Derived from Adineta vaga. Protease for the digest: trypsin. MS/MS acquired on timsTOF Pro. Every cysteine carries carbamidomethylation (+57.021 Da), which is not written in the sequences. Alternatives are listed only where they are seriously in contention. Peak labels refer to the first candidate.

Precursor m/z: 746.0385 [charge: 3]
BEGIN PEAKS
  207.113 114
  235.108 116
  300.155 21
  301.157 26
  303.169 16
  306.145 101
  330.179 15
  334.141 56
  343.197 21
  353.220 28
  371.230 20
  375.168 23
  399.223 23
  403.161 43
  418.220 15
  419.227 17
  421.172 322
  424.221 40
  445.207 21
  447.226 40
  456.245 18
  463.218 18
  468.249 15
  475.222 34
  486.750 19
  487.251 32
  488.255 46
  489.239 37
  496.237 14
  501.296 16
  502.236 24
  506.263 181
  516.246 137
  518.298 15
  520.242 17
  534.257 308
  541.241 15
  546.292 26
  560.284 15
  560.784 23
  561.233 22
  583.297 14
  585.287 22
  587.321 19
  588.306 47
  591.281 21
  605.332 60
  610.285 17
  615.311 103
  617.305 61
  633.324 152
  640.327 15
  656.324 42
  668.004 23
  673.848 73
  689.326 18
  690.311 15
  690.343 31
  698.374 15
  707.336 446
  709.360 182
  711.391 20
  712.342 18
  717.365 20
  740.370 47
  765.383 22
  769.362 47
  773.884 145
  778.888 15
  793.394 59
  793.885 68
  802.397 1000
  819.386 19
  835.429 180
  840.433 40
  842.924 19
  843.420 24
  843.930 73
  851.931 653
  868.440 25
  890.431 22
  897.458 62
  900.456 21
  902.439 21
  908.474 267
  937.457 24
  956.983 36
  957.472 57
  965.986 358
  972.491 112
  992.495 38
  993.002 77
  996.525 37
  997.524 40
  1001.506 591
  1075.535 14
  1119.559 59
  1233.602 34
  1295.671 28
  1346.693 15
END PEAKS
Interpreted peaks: 207.113 -> a2, 235.108 -> b2, 300.155 -> internal ADL, 306.145 -> b3, 334.141 -> internal FAD, 399.223 -> internal ADLV, 403.161 -> b4-H2O, 418.220 -> y7^2, 421.172 -> b4, 424.221 -> y3, 447.226 -> internal FADL, 486.750 -> y8^2, 506.263 -> a5, 516.246 -> b5-H2O, 534.257 -> b5, 560.284 -> y9^2, 561.233 -> internal PGENY, 605.332 -> a6, 610.285 -> y5, 615.311 -> b6-H2O, 617.305 -> y10^2, 633.324 -> b6, 668.004 -> y18^3, 673.848 -> y11^2, 689.326 -> y6-H2O, 690.311 -> y6-NH3, 690.343 -> b7, 707.336 -> y6, 709.360 -> y12^2, 740.370 -> precursor-NH3^3, 773.884 -> y13^2, 793.394 -> y14-H2O^2, 793.885 -> y14-NH3^2, 802.397 -> y14^2, 819.386 -> b8, 835.429 -> y7, 842.924 -> y15-H2O^2, 843.420 -> y15-NH3^2, 851.931 -> y15^2, 890.431 -> b9, 908.474 -> y16^2, 956.983 -> y17-H2O^2, 957.472 -> y17-NH3^2, 965.986 -> y17^2, 972.491 -> y8, 992.495 -> y18-H2O^2, 993.002 -> y18-NH3^2, 1001.506 -> y18^2, 1119.559 -> y9, 1233.602 -> y10, 1346.693 -> y11
Possible peptides: {"SFADLVGEALNFHKPGENYK": 0.99}
PTMs: none
Formula: C102H150N26O31
Explained intensity: 84%
Cleavages seen: 15 of 19
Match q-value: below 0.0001